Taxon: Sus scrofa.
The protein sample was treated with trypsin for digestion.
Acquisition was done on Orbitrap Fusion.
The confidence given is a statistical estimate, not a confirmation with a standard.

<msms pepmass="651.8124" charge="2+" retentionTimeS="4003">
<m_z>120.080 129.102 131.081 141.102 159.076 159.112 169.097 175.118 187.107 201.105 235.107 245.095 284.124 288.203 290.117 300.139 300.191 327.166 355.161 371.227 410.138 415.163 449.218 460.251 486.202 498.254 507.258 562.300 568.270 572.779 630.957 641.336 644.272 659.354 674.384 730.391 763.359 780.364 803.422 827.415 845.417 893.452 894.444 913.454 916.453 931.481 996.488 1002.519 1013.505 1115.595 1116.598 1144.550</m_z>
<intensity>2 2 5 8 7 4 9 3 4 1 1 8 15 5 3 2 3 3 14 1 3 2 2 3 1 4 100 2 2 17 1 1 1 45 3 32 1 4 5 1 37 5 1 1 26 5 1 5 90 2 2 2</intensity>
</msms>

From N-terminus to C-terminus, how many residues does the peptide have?
A total of 12 residues.

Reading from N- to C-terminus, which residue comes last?
The residue is arginine (R).

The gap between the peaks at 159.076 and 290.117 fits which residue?
Taking the difference yields 131.041, in agreement with methionine (M), residue mass 131.040.

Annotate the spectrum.
175.118 = y1 +R | 288.203 = y2 +L | 449.218 = y3 +C(cm) | 562.300 = y4 +L | 659.354 = y5 +P | 730.391 = y6 +A | 845.417 = y7 +D | 916.453 = y8 +A | 1013.505 = y9 +P | 507.258 = y9^2 | 1144.550 = y10 +M | 572.779 = y10^2 | 159.076 = b2 +SA | 290.117 = b3 +M | 644.272 = b7 | 827.415 = y7-H2O | 996.488 = y9-NH3 | 498.254 = y9-H2O^2 | 131.081 = a2 | 141.102 = internal PA-CO | 169.097 = internal PA | 284.124 = internal PAD | 300.139 = internal AMP | 355.161 = internal PADA | 415.163 = internal MPAD

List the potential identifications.
SAMPADAPLC(cm)LR
Chance of being right: 99%
Another precursor seems to contribute: SVLAQETLGDLR (2+, m/z 651.36): 187.107 = b2 | 300.191 = b3 | 371.227 = b4 | 460.251 = y4 | 674.384 = y6 | 803.422 = y7 | 931.481 = y8 | 1002.519 = y9